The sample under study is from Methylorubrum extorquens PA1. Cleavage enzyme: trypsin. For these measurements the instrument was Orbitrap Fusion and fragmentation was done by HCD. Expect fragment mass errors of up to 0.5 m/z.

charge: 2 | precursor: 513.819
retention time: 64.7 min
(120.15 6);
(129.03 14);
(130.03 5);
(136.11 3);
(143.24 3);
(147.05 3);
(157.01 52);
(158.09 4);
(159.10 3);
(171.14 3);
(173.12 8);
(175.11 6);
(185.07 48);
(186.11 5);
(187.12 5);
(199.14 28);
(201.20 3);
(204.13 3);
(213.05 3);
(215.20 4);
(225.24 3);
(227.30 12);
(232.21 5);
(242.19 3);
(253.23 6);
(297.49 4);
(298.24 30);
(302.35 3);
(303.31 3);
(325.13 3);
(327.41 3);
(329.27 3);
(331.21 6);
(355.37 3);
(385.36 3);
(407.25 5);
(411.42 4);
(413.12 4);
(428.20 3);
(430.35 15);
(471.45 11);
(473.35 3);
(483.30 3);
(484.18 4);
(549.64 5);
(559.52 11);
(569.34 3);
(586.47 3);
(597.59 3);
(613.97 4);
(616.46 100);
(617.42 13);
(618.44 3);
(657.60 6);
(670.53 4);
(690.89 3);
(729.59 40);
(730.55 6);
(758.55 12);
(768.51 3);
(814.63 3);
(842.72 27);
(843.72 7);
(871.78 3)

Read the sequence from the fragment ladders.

The uncharged mass of the precursor at m/z 513.819 (2+) is 1025.623 Da.

We read the y series from the C-terminus, starting from water plus a proton (19.018):
y1 175.11: +156.09 = R
y2 232.21: +57.10 = G
y3 331.21: +99.00 = V
y4 430.35: +99.14 = V
y5 559.52: +129.17 = E
y6 616.46: +56.94 = G
y7 729.59: +113.13 = L/I
y8 842.72: +113.13 = L/I
Difference between MH+ and the last y ion: 183.91 = a gap consistent with A + L/I, or P + S

From a start of one proton (1.007), the b ions read from the N-terminal end:
b2 185.07: +184.06 = a gap consistent with A + L/I, or P + S
b3 298.24: +113.17 = L/I
b4 411.42: +113.18 = L/I

Sequence with mass gaps: (184.06 Da)LLGEVVGR. I and L are not distinguished.

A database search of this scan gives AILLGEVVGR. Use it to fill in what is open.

Gap 184.06 -> AI (184.121)
The whole peptide comes to 1025.623 Da, against 1025.623 measured.

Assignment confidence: 99%
Matched peaks:
- y(1)+, 175.11
- y(2)+, 232.21
- y(3)+, 331.21
- y(4)+, 430.35
- y(5)+, 559.52
- y(6)+, 616.46
- y(7)+, 729.59
- y(8)+, 842.72
- b(2)+, 185.07
- b(3)+, 298.24
- b(4)+, 411.42
- y(2)-NH3+, 215.20
- a(2)+ or y(1)-H2O+, 157.01
- y(6)+ isotope, 617.42
- y(7)+ isotope, 730.55
- y(8)+ isotope, 843.72